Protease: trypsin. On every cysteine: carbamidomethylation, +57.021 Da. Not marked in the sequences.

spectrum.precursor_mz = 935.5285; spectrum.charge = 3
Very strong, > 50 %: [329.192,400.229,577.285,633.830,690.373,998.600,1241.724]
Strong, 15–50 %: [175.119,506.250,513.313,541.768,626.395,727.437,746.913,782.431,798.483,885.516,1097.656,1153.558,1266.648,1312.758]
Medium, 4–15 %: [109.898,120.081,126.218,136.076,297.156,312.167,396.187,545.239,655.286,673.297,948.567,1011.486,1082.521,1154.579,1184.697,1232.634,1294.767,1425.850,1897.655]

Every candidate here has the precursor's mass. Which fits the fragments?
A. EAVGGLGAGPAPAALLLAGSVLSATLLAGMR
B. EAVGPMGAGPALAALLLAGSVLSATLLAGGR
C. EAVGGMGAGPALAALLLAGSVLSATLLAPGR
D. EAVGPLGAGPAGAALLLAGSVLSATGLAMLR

It's C: EAVGGMGAGPALAALLLAGSVLSATLLAPGR.

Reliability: confident, 98%
Labelled peaks: 175.119 = y1 +R | 329.192 = y3 +PG | 400.229 = y4 +A | 513.313 = y5 +L | 626.395 = y6 +L | 727.437 = y7 +T | 798.483 = y8 +A | 885.516 = y9 +S | 998.600 = y10 +L | 1097.656 = y11 +V | 1184.697 = y12 +S | 1241.724 = y13 +G | 1312.758 = y14 +A | 1425.850 = y15 +L | 545.239 = b6 | 673.297 = b8 +GA | 1011.486 = b12 | 1082.521 = b13 +A | 1153.558 = b14 +A | 1266.648 = b15 +L | 312.167 = y3-17 | 1294.767 = y14-18 | 396.187 = b5-18 | 655.286 = b8-18 | 297.156 = internal AGPA